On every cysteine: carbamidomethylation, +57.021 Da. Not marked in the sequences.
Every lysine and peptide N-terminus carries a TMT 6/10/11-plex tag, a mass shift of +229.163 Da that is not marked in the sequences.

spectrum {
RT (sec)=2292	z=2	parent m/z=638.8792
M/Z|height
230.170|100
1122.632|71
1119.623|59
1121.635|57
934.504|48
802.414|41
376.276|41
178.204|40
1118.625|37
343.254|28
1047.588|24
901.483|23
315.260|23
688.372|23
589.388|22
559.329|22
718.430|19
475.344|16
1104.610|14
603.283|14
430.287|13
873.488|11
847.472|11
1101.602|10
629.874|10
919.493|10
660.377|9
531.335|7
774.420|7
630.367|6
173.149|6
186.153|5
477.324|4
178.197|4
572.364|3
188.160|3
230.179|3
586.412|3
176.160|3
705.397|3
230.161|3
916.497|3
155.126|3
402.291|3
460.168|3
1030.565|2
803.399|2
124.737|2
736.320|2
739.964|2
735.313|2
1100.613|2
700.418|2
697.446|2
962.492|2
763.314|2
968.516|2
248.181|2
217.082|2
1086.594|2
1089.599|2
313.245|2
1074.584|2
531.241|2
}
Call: LSEENVK (99%)
Elemental formula: C50[13C]8H99N11[15N]2O18; Mass error: -0.1 ppm; Intensity explained: 54%; From protein: Transport and Golgi organization protein 1 homolog (Mia3, Q8BI84); Position in protein: 1364-1370; Neutral mass: 1275.744 Da; Order not shown by the fragments: none
Matched peaks: 230.170: whole tag, 934.504: y(6), 802.414: b(5), 376.276: y(1), 343.254: b(1), 901.483: b(6), 315.260: a(1), 688.372: b(4), 589.388: y(3), 559.329: b(3), 718.430: y(4), 475.344: y(2), 430.287: b(2), 873.488: a(6), 847.472: y(5), 629.874: precursor-H2O++, 660.377: a(4), 531.335: a(3), 774.420: a(5), 630.367: precursor-NH3++, 572.364: y(3)-NH3, 916.497: y(6)-H2O, 402.291: a(2), 460.168: int. SEEN, 700.418: y(4)-H2O

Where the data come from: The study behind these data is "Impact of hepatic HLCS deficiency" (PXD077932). Derived from Mus musculus. The peptides result from digestion with trypsin. Tandem mass spectra were obtained on Orbitrap Fusion Lumos by means of HCD fragmentation.